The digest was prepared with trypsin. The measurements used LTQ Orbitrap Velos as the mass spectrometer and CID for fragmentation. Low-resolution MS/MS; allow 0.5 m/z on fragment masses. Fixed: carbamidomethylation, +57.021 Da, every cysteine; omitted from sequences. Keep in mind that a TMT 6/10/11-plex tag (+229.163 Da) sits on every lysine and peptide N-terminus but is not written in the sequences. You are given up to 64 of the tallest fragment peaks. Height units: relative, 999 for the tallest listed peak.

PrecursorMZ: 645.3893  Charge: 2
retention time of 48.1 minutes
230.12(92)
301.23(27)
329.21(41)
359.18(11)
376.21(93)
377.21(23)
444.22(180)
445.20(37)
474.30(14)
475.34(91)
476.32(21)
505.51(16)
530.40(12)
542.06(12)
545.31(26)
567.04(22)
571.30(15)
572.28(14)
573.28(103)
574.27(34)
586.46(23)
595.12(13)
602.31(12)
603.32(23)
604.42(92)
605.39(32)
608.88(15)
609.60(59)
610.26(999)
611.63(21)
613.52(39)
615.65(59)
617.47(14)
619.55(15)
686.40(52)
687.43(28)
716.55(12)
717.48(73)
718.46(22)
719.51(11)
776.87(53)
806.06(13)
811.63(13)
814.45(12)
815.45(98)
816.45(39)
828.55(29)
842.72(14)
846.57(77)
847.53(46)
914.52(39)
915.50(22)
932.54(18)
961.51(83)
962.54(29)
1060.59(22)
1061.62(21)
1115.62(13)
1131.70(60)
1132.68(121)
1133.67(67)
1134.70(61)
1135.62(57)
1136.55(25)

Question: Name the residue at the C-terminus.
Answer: K, that is, lysine.

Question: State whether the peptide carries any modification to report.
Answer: The answer is no.

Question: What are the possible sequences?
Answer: VDEIEVK
Match confidence: secure
Could also be: n/a

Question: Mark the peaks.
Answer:
| m/z | ion |
|---|---|
| 376.21 | y(1) |
| 475.34 | y(2) |
| 604.42 | y(3) |
| 717.48 | y(4) |
| 846.57 | y(5) |
| 961.51 | y(6) |
| 329.21 | b(1) |
| 444.22 | b(2) |
| 573.28 | b(3) |
| 686.40 | b(4) |
| 815.45 | b(5) |
| 914.52 | b(6) |
| 586.46 | y(3)-H2O |
| 828.55 | y(5)-H2O |
| 301.23 | a(1) |
| 545.31 | a(3) |
| 377.21 | y(1) isotope |
| 445.20 | b(2) isotope |
| 476.32 | y(2) isotope |
| 574.27 | b(3) isotope |
| 605.39 | y(3) isotope |
| 687.43 | b(4) isotope |
| 718.46 | y(4) isotope |
| 816.45 | b(5) isotope |
| 847.53 | y(5) isotope |
| 915.50 | b(6) isotope |
| 962.54 | y(6) isotope |

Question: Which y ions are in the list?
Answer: y1, y2, y3, y4, y5 and y6.

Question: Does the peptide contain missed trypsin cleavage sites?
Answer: None.

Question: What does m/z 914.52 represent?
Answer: The ion at m/z 914.52 is b(6), corresponding to the first 6 residues (VDEIEV), charge 1+.